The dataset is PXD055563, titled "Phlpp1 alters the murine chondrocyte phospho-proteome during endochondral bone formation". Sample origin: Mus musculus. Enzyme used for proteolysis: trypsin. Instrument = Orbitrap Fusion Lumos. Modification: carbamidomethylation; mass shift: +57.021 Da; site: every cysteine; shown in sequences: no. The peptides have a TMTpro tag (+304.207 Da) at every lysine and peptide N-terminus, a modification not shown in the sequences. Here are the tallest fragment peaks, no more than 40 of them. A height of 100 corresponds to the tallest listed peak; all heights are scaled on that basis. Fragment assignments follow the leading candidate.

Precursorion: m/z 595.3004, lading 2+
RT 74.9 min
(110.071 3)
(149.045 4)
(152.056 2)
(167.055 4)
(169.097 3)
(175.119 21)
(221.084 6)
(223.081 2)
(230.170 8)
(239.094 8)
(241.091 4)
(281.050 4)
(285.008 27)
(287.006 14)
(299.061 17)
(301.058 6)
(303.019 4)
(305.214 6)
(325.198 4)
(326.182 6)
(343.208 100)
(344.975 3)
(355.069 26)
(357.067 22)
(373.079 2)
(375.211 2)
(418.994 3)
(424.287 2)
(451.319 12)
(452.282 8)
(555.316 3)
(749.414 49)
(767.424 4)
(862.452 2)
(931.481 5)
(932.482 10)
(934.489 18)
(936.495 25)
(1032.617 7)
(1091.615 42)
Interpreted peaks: 175.119 y1 +R, 343.208 y3 +PA, 452.282 b1 +F, 325.198 y3-H2O, 326.182 y3-NH3, 749.414 b4-H3PO4, 424.287 a1, 305.214 whole tag
Putative peptide: FLS[+79.9663]DPAR
Reliability: 90%
Formula: C44[13C]7H82N11[15N]2O17P | Mass error: -0.2 ppm | Explained intensity: 39% | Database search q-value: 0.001 | Observed mass: 1188.586 Da